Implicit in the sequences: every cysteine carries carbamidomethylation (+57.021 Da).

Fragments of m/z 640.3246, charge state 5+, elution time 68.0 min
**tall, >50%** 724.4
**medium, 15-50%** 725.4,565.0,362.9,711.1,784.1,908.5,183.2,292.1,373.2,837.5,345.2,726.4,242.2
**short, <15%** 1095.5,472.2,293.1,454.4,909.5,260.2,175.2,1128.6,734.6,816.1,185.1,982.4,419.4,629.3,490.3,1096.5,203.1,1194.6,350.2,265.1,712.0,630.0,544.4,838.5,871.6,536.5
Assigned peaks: 175.2 is y1; 185.1 is b2-H2O; 203.1 is b2; 242.2 is b3-H2O; 260.2 is b3; 345.2 is a4; 362.9 is y6(2+); 373.2 is b4; 419.4 is y3 or y7(2+); 472.2 is b5; 490.3 is y4; 536.5 is y9(2+); 565.0 is y10(2+); 629.3 is y11(2+); 711.1 is y12(2+); 724.4 is y6; 725.4 is y6 13C; 816.1 is y14(2+); 837.5 is y7; 838.5 is y7 13C; 908.5 is y8; 1128.6 is y10
Sequences that fit: {"TTGIVLDSGDGVTHN(deam)VPIYEGYALPHAIMR": 0.60, "TTGIVLDSGDGVTHNVPIYEGYALPHAIMR via the M+1 peak": 0.20, "another sequence or form": 0.20}

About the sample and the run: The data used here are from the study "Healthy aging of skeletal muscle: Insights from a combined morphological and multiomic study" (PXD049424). The specimen is from Homo sapiens. Label-free proteomic profiling of healthy human skeletal muscle biopsies from two groups, to describe molecular differences in muscle under physiological conditions. The proteomes of the two groups were compared as part of a combined morphological, transcriptomic and proteomic study. Conditions of this sample: material: skeletal muscle biopsy; clinical group: healthy (no neuromuscular disorder); extract: whole tissue protein lysate, tryptic digest. The digesting enzyme was trypsin. Precursors were fragmented using HCD; instrument: Orbitrap Fusion Lumos. Fragments were measured at unit resolution, so match them within 0.5 m/z.